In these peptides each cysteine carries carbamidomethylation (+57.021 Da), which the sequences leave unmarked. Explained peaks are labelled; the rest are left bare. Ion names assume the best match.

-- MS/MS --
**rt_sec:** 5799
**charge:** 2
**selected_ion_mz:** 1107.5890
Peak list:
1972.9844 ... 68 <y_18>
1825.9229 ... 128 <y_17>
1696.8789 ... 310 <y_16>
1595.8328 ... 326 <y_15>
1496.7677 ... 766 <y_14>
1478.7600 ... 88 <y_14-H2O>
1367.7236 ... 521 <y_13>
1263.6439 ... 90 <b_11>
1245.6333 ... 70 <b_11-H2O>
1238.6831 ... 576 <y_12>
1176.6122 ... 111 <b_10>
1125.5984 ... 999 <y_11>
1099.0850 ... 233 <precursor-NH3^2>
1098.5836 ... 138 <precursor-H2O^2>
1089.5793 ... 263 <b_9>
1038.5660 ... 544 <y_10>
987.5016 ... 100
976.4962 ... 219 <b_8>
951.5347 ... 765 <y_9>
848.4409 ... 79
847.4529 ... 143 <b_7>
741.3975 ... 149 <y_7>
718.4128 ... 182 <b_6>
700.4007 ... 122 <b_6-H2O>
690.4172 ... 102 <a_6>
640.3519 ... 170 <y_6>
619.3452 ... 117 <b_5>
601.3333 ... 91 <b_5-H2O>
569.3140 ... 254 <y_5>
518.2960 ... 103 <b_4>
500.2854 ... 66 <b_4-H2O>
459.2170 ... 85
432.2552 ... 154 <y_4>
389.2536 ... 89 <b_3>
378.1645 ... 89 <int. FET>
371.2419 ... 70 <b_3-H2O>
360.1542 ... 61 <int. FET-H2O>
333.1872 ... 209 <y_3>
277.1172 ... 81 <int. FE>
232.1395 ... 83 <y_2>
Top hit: KLFETVEELSSPLTAHVTGR (very strong, 99%)
Modified residues: none | Monoisotopic mass: 2213.1692 Da | Precursor error: -2.6 ppm | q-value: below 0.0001 | Species: Homo sapiens | Order taken from the database: K1-L2, P12-L13, G19-R20

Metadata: Sample: Homo sapiens. Sample details: material: retinal pigment epithelium, organelle-enriched fraction; clinical group: no AMD (Minnesota Grading System stage 1). Digestion enzyme: trypsin. Recorded on Orbitrap Fusion Lumos.